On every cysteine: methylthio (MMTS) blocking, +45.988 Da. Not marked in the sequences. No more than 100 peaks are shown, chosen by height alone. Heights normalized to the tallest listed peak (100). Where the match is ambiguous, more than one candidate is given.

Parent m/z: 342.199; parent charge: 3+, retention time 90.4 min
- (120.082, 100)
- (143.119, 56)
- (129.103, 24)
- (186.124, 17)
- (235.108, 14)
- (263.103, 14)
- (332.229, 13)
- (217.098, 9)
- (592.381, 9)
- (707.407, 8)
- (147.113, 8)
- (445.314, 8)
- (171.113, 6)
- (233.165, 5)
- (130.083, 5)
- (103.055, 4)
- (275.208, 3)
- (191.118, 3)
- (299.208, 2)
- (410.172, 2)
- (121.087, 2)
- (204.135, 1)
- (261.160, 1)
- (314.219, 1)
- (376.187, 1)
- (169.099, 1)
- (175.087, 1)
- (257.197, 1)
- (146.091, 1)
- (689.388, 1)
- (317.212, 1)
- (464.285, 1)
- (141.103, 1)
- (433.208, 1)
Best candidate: GLFDFIGKK
Assignment confidence: 99%
Modifications: none | Theoretical neutral mass: 1023.5753 Da | Intensity explained: 91% | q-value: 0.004 | Precursor neutral mass: 1023.575 Da | Order taken from the database: G1-L2
Fragment annotation:
  147.113 y1
  275.208 y2
  332.229 y3
  445.314 y4
  592.381 y5
  707.407 y6
  171.113 b2
  433.208 b4
  129.103 y1-H2O
  257.197 y2-H2O
  314.219 y3-H2O
  143.119 a2
  186.124 internal GK
  233.165 internal LF-CO
  235.108 internal FD-CO
  261.160 internal LF
  263.103 internal FD
  299.208 internal IGK
  376.187 internal LFD
  410.172 internal FDF
  120.082 imm F
  121.087 imm F iso1

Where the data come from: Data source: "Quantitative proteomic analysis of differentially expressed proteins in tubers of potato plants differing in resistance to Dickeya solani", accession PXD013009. The sample is from Solanum tuberosum. Conditions of this sample: material: tuber tissue. Proteins were cut into peptides with trypsin. Instrument for these spectra: Q Exactive.